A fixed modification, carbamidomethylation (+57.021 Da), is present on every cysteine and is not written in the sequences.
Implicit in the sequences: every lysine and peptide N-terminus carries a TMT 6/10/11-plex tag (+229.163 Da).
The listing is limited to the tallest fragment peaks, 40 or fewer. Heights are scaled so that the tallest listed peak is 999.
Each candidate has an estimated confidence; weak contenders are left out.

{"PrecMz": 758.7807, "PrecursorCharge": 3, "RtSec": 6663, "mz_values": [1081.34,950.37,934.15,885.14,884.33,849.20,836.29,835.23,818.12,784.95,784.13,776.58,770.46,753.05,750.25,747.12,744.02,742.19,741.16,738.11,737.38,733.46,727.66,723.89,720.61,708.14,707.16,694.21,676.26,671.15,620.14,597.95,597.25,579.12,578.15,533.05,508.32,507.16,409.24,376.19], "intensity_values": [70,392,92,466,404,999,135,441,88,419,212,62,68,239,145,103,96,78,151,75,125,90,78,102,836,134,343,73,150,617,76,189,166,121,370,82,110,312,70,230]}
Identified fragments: y1 376.19 | y2 507.16 | y3 578.15 | y4 707.16 | y5 835.23 | y6 934.15 | y7 1081.34 | b7++ 533.05 | b9++ 671.15 | b10++ 720.61 | b11++ 784.95 | b12++ 849.20 | b13++ 884.33 | b14++ 950.37 | y2 M+1 508.32 | y3 M+1 579.12 | y4 M+1 708.14 | y5 M+1 836.29
Candidate sequences:
1. RLPLEILEFVQEAMK	99%
Chemical formula: C99[13C]8H178N22[15N]2O27S
Precursor mass error: -0.9 ppm
Intensity explained: 68%
Bond coverage: 8 of 14
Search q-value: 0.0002
Stretches of unproven order: R1-L7

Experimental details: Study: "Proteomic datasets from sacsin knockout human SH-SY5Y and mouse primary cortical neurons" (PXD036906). The sample was sourced from Mus musculus. For digestion, trypsin was used. Acquired with CID fragmentation. Low-resolution MS/MS; allow 0.5 m/z on fragment masses.